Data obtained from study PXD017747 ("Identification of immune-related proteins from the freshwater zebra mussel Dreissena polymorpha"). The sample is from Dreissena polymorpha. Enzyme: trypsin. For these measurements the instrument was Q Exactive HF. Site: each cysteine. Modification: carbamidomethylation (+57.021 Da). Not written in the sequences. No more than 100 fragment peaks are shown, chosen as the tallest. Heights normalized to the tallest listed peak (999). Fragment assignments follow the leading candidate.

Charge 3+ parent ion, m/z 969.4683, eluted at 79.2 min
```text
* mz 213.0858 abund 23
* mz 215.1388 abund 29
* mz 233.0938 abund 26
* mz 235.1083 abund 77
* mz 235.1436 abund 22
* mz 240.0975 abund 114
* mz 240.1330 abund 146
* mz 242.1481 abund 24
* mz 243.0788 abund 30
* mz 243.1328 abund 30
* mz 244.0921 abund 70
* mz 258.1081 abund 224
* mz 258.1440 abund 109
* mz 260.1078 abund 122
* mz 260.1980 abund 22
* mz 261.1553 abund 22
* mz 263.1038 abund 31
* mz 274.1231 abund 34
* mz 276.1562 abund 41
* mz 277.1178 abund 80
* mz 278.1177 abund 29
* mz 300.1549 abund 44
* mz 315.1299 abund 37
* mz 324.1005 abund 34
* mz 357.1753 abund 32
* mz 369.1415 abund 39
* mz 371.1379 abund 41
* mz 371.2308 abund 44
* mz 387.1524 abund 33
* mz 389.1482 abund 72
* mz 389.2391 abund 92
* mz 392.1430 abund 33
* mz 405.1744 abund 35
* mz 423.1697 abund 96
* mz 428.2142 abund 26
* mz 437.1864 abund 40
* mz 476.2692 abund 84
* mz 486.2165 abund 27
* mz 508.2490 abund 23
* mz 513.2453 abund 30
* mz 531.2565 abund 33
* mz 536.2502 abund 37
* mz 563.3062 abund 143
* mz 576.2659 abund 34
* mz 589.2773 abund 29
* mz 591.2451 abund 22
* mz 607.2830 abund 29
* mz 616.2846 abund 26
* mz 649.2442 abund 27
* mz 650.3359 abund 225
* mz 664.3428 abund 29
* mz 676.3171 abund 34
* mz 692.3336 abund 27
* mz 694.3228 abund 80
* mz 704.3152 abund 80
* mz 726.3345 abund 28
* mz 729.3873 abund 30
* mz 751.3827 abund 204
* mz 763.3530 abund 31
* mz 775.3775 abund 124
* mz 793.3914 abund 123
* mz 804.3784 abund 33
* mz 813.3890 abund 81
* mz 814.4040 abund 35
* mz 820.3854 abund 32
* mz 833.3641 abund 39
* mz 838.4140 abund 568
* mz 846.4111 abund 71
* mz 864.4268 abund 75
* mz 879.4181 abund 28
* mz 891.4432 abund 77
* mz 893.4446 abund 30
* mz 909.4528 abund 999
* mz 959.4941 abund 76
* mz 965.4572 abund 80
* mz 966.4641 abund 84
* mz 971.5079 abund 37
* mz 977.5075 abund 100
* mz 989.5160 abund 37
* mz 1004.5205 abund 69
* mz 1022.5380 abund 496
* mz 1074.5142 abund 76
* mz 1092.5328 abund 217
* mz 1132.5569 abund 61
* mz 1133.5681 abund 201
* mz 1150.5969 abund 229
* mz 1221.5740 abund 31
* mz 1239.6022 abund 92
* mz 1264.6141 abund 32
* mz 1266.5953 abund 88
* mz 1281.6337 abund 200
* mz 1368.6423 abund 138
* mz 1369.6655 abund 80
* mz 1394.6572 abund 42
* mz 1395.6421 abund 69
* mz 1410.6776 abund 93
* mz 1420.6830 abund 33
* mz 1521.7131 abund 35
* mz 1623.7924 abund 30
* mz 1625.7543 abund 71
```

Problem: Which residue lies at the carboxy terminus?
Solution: The residue is lysine (K).

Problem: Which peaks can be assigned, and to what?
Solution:
y2 +EK 276.1562
y3 +L 389.2391
y4 +S 476.2692
y5 +S 563.3062
y6 +S 650.3359
y7 +T 751.3827
y8 +S 838.4140
y9 +A 909.4528
y10 +I 1022.5380
y11 +Q 1150.5969
y12 +M 1281.6337
y13 +E 1410.6776
b2 +EK 258.1440
b3 +L 371.2308
b4 +C 531.2565
b5 +Y 694.3228
b6 +V 793.3914
b7 +A 864.4268
b8 +L 977.5075
b9 +D 1092.5328
b10 +F 1239.6022
b11 +E 1368.6423
b13 +QE 1625.7543
b13^2 813.3890
y9-H2O 891.4432
y10-H2O 1004.5205
y11-NH3 1133.5681
y12-NH3 1264.6141
y14-NH3 1521.7131
b2-H2O 240.1330
b4-H2O 513.2453
b5-H2O 676.3171
b6-H2O 775.3775
b7-H2O 846.4111
b8-H2O 959.4941
b9-H2O 1074.5142
b13-H2O^2 804.3784
internal LE-CO 215.1388
internal DF-CO 235.1083
internal EQ-H2O 240.0975
internal QI 242.1481
internal LE 243.1328
internal EQ 258.1081
internal MQ 260.1078
internal DF 263.1038
internal LC 274.1231
internal FE 277.1178
internal ALD 300.1549
internal CY 324.1005
internal EQE-H2O 369.1415
internal QEM-H2O 371.1379
internal EQE 387.1524
internal QEM 389.1482
internal DFE 392.1430
internal FEQ 405.1744
internal CYV 423.1697
internal LCY 437.1864
internal LCYV 536.2502

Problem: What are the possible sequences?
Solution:
  EKLCYVALDFEQEMQIASTSSSLEK (firm, 99%)

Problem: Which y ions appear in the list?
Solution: y2, y3, y4, y5, y6, y7, y8, y9, y10, y11, y12 and y13.